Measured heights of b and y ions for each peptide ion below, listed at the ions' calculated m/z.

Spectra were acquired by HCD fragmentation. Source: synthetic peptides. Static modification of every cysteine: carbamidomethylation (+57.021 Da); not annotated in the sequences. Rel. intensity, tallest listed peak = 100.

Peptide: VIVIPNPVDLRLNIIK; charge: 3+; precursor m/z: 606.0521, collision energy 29
[147.113,2] (y1), [213.160,27] (b2), [260.197,2] (y2), [312.228,17] (b3), [425.312,1] (b4),
[435.300,2] (y7 2+), [590.874,9] (y10 2+), [647.896,3] (y11 2+), [696.422,100] (y12 2+), [752.964,17] (y13 2+),
[802.498,24] (y14 2+), [859.040,1] (y15 2+), [869.593,2] (y7), [984.620,1] (y8), [1180.741,6] (y10),
[1391.837,3] (y12)

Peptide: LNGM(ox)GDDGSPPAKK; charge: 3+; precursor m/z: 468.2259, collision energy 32
[147.113,11] (y1), [222.152,2] (y4 2+), [228.134,13] (b2), [270.679,46] (y5 2+), [275.208,11] (y2),
[285.156,6] (b3), [314.195,2] (y6 2+), [342.706,1] (y7 2+), [346.245,6] (y3), [400.219,3] (y8 2+),
[432.191,4] (b4), [443.298,54] (y4), [486.243,7] (y10 2+), [540.350,100] (y5), [559.761,5] (y11 2+),
[588.272,17] (y12 2+), [604.240,3] (b6), [627.382,7] (y6), [628.782,2] (b13 2+), [645.293,11] (y13 2+),
[684.404,13] (y7), [719.266,1] (b7), [776.288,3] (b8), [799.431,8] (y8), [914.458,3] (y9),
[971.479,16] (y10)

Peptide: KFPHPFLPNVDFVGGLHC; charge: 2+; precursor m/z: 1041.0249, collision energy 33
[179.048,15] (y1), [276.171,5] (b2), [316.107,100] (y2), [373.223,4] (b3), [429.191,8] (y3),
[486.213,12] (y4), [510.282,42] (b4), [539.795,1] (b9 2+), [543.234,48] (y5), [607.335,1] (b5),
[607.785,3] (y11 2+), [642.303,15] (y6), [646.843,5] (b11 2+), [664.327,2] (y12 2+), [720.377,4] (b12 2+),
[754.404,4] (b6), [786.387,9] (y14 2+), [789.371,26] (y7), [826.933,3] (b15 2+), [854.917,3] (y15 2+),
[867.488,16] (b7), [883.475,2] (b16 2+), [903.443,8] (y16 2+), [904.398,13] (y8), [952.004,3] (b17 2+),
[976.977,2] (y17 2+), [1003.467,5] (y9), [1078.583,2] (b9), [1117.510,4] (y10), [1177.652,2] (b10),
[1214.562,53] (y11), [1292.679,7] (b11), [1327.646,8] (y12), [1439.747,3] (b12), [1474.715,6] (y13),
[1538.815,3] (b13), [1571.767,39] (y14), [1595.837,2] (b14), [1652.858,3] (b15), [1708.826,1] (y15),
[1765.942,4] (b16)

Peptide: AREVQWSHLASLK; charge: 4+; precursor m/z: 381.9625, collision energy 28
[147.113,45] (y1), [179.098,3] (b3 2+), [228.146,30] (b2), [260.197,16] (y2), [266.179,3] (y5 2+),
[334.708,45] (y6 2+), [347.229,20] (y3), [357.188,100] (b3), [378.224,58] (y7 2+), [418.266,30] (y4),
[456.257,85] (b4), [471.264,48] (y8 2+), [531.350,31] (y5), [584.315,19] (b5), [668.409,22] (y6),
[755.441,32] (y7)

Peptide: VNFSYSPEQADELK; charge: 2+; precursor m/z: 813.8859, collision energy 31
[147.113,7] (y1), [214.119,75] (b2), [260.197,4] (y2), [361.187,18] (b3), [448.219,7] (b4),
[504.266,7] (y4), [575.304,11] (y5), [698.314,7] (b6), [703.362,7] (y6), [929.457,100] (y8),
[1016.490,75] (y9), [1179.553,43] (y10), [1266.585,46] (y11), [1413.653,21] (y12)